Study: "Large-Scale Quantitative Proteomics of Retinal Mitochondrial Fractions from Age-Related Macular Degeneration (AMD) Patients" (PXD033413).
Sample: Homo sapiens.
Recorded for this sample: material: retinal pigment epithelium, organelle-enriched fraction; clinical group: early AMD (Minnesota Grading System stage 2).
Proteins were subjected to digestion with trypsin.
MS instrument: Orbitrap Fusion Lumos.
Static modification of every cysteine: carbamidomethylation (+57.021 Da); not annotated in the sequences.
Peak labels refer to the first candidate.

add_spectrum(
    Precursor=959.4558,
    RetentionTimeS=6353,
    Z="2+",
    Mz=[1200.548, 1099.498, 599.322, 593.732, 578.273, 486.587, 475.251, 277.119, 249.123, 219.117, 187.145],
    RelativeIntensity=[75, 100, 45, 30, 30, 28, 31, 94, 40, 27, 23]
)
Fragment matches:
- a2, 249.12
- b2, 277.12
- y9, 1099.50
- y10, 1200.55
Rank 1: FEVTLQTPLYCSMNSK (toss-up)
Measured neutral mass: 1916.897 Da